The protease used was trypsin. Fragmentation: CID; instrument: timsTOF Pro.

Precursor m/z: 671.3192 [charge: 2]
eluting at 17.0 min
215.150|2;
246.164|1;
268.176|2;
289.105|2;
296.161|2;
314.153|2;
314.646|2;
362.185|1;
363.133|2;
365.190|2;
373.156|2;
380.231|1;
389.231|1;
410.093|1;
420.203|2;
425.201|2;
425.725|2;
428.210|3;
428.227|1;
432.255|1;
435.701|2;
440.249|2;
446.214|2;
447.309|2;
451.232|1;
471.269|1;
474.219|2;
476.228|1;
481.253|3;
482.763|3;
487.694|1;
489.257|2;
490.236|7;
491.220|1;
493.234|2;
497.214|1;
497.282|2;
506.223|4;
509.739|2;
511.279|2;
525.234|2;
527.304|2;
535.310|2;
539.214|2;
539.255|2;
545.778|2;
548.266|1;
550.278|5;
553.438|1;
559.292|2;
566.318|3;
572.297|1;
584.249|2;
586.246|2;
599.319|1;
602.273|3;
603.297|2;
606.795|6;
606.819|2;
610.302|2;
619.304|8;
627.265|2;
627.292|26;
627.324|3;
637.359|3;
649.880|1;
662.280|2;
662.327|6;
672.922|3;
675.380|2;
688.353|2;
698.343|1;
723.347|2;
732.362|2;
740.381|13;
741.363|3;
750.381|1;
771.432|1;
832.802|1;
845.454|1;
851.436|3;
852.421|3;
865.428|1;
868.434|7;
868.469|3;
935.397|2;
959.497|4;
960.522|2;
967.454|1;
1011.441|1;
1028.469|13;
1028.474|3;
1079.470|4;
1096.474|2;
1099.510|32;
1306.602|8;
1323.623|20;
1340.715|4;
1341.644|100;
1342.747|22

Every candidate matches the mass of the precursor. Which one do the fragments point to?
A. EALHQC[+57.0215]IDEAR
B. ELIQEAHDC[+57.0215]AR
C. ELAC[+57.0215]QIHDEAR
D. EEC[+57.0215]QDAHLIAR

Choose C, ELAC[+57.0215]QIHDEAR.

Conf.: near certain
Assignments: y4+ = 490.236; y5+ = 627.292; y5++ = 314.153; y6+ = 740.381; y7+ = 868.434; y8+ = 1028.469; y9+ = 1099.510; y10++ = 606.795; b5+ = 602.273; b7+ = 852.421; b8+ = 967.454; b9+ = 1096.474; b10++ = 584.249; y6-NH3+ = 723.347; y8-NH3+ = 1011.441; y8-NH3++ = 506.223; b3-H2O+ = 296.161; b9-NH3+ = 1079.470; prec-H2O++ = 662.327